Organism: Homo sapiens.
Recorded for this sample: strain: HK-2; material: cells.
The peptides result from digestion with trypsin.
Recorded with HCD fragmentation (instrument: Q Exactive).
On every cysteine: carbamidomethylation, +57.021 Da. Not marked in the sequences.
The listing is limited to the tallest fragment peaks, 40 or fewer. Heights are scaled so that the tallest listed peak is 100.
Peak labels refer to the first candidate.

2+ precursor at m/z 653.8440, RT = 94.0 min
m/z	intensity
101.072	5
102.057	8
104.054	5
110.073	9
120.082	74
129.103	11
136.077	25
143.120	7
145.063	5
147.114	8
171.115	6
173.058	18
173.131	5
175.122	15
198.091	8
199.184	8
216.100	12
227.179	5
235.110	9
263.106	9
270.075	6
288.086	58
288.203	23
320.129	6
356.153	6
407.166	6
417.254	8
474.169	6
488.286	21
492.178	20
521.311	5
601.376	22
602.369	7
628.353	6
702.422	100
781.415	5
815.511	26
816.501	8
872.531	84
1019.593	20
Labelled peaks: 175.12 (y1), 288.20 (y2), 417.25 (y3), 488.29 (y4), 601.38 (y5), 702.42 (y6), 815.51 (y7), 872.53 (y8), 1019.59 (y9), 173.06 (b2), 288.09 (b3), 492.18 (b5), 270.08 (b3-H2O), 474.17 (b5-H2O), 145.06 (a2), 143.12 (int(GI-CO)), 171.12 (int(GI)), 235.11 (int(DF-CO)), 263.11 (int(DF)), 320.13 (int(GDF)), 102.06 (immonium E), 120.08 (immonium F)
Proposed sequence: DGDFGITLAELR
Match probability: 99%
Elemental formula: C57H91N15O20
Intensity explained: 79%
Cleavages seen: 10 of 11
Protein: Plasma membrane calcium-transporting ATPase 1 (ATP2B1, P20020)
Observed mass: 1305.673 Da
Peptide ends: one end was not made by the enzyme